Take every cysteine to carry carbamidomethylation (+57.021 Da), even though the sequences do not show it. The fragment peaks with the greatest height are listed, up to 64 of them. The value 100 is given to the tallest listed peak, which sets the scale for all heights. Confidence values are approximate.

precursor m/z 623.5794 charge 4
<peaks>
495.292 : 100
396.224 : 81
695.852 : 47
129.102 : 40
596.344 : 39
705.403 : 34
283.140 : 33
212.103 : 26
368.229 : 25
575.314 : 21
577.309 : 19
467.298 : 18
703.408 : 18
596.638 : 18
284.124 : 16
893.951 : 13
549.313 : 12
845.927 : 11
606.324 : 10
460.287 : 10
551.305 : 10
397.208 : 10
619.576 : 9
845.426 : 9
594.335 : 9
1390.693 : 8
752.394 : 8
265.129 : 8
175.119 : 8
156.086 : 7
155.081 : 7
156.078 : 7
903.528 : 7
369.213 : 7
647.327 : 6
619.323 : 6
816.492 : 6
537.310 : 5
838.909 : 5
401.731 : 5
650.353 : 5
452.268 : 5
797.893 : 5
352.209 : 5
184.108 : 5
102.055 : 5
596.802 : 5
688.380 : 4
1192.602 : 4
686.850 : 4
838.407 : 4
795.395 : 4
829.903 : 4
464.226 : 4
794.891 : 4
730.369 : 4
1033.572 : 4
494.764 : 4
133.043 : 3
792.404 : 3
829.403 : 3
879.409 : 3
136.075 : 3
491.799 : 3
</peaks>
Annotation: -
Interpretation: no confident match

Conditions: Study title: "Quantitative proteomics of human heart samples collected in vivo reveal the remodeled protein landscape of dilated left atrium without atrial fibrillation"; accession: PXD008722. The sample analysed here came from Homo sapiens. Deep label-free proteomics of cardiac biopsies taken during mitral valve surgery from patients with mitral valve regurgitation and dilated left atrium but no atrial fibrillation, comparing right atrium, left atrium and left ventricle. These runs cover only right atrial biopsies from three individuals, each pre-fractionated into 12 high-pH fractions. Recorded for this sample: material: right atrium biopsy; clinical group: mitral valve regurgitation; fraction: 1. Protease for the digest: trypsin. For these measurements the instrument was Q Exactive and fragmentation was done by HCD.